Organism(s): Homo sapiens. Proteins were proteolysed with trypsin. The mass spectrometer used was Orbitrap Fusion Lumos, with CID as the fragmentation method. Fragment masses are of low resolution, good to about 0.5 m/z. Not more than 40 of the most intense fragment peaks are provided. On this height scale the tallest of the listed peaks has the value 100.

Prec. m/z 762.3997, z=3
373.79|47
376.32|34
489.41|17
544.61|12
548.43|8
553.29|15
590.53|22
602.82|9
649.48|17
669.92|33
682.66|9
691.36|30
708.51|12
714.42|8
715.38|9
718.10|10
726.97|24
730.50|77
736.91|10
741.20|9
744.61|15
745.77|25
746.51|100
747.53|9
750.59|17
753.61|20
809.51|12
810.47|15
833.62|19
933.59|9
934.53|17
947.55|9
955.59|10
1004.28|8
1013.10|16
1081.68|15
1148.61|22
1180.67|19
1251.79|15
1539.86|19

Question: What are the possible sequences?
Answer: FLGPEDSHVVVASNSPC(cam)LK(tmt) (near certain, 99%)

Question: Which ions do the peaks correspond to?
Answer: y4^2 or b7^2 = 373.79, y1 = 376.32, y2 = 489.41, b5 or y8-H2O^2 = 544.61, y9^2 = 602.82, y3 = 649.48, b13^2 = 669.92, b14-H2O^2 = 718.10, b14^2 = 726.97, y4 or b7 = 746.51, y5 = 833.62, y6 = 947.55, b18^2 = 955.59, y17-H2O^2 = 1004.28, y17^2 = 1013.10, b10 = 1081.68, b11 = 1180.67, b12 = 1251.79, b15 or y12 = 1539.86

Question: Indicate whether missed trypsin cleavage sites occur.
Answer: It has none.

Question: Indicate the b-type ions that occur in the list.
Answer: b10, b11, b12, b13, b14 and b18.

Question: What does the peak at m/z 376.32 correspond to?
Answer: That's y1 at m/z 376.32, in other words the last residue (K), charge 1+.

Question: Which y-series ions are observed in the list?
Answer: y1, y2, y3, y5, y6, y9 and y17.